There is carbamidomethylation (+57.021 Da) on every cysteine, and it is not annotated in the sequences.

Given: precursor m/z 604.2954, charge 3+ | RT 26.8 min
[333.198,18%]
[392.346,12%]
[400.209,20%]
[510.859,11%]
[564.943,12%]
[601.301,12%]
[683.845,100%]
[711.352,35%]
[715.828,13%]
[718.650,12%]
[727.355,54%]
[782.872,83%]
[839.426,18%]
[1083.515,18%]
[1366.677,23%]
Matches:
1. TQQSPSVDEKYSQWK: 90%
Modifications: none | Mass error: +6.1 ppm | Intensity explained: 79% | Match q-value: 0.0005 | Protein: WD-40 repeat-containing protein MSI4 (MSI4, O22607) | Residues: 58-72
Annotated peaks: y2 (333.20); y5 (711.35); y6 (839.43); y8 (1083.52); y11 (1366.68); y11^2 (683.85); y12^2 (727.36); y13-NH3^2 (782.87)

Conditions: organism=Arabidopsis thaliana. Experimental condition: strain: Col-0; time: 2.5 weeks growth; medium: soil, 16 hour photoperiod. Peptides were produced with trypsin as the protease. Mass spectrometer: Q Exactive.